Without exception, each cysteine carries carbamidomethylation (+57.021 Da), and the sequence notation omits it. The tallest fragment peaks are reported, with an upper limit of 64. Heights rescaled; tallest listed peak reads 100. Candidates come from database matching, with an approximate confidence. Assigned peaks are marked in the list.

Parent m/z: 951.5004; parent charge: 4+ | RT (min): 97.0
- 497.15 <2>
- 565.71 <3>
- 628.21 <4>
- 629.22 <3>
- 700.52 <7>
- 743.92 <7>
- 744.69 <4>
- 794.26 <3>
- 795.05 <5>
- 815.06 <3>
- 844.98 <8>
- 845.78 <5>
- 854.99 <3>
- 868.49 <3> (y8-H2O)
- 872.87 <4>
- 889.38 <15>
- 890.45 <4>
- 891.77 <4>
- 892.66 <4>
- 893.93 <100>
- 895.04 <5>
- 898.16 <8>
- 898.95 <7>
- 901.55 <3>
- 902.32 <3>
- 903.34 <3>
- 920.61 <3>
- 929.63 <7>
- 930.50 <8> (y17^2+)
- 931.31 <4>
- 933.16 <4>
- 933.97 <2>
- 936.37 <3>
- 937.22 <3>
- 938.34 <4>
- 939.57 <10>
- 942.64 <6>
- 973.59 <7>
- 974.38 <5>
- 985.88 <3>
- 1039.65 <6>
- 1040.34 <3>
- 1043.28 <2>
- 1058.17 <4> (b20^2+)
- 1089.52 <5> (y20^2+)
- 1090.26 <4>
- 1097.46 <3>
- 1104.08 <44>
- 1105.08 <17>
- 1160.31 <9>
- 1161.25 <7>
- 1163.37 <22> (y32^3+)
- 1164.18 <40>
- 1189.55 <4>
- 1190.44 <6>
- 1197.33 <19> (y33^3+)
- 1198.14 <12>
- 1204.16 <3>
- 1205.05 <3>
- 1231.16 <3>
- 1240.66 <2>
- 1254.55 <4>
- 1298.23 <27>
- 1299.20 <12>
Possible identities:
* LTTPTYGDLNHLVSLTMSGITTSLRFPGQLNADLR, 90%
PTMs: none; Chemical formula: C167H272N46O53S; Intensity explained: 11%; Cleavages seen: 5 of 34

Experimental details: The digestion used trypsin. Fragmentation: CID. The fragment scans are low resolution (about ±0.5 m/z).